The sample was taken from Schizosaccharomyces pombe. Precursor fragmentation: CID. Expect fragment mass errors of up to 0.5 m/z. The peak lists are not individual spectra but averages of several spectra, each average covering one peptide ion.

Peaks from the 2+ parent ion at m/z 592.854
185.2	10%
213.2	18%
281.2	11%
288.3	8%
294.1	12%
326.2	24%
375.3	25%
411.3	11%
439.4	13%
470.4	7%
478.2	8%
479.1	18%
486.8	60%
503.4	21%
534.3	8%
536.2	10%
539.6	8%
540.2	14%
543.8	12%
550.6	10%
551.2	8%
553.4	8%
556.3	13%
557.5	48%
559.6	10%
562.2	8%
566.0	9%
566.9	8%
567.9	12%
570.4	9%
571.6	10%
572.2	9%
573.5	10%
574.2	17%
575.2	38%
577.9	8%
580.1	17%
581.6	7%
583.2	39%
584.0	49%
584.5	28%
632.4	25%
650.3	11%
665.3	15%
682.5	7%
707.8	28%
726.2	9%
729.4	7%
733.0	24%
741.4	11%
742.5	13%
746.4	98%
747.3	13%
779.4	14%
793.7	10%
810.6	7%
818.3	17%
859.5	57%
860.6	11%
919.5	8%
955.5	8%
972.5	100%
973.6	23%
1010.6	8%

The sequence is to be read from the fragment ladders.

The precursor ion (m/z 592.854, charge 2+) has a neutral mass of 1183.693 Da.

y ions in order from the C-terminus, measured from water plus a proton (19.018):
y2 288.3: +269.3 = a gap that fits L/I + R (order open)
y3 375.3: +87.0 = S
y4 503.4: +128.1 = K/Q
y5 632.4: +129.0 = E
y6 746.4: +114.0 = N
y7 859.5: +113.1 = L/I
y8 972.5: +113.0 = L/I
From: last y ion; to: whole peptide (MH+); difference: 212.2 = a gap that fits D + P, or L/I + V (order open)

b ions read from the N-terminal end; the starting point is a proton (1.007):
b2 213.2: +212.2 = a gap that fits D + P, or L/I + V (order open)
b3 326.2: +113.0 = L/I
b4 439.4: +113.2 = L/I
b5 553.4: +114.0 = N
b6 682.5: +129.1 = E
b7 810.6: +128.1 = K/Q
b9 1010.6: +200.0 = a gap that fits A + E, or C + P, or L/I + S, or T + V (order open)
From the last b ion to the whole peptide (MH+ - H2O): 156.1 = R

Between the cleavages of b 1010.6 and y 288.3, by the precursor mass: 113.2 = L/I

These steps get as far as [212.2 Da]LLNE(K/Q)SLR, leaving the gaps open. Any L could be I.

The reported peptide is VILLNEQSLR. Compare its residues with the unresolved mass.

The gap of 212.2 is VI, calculated 212.152.
Peptide mass: 1183.692 Da (calculated).

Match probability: 99%
Ions assigned: a2 (185.2); b2 (213.2); y2 (288.3); b3 (326.2); y3 (375.3); a4 (411.3); b4 (439.4); y8^2 (486.8); y4 (503.4); b5 (553.4); p-H2O^2 (584.0); y5 (632.4); b6 (682.5); y6-NH3 (729.4); y6 (746.4); y6 iso1 (747.3); b7 (810.6); y7 (859.5); y7 iso1 (860.6); y8 (972.5); y8 iso1 (973.6); b9 (1010.6)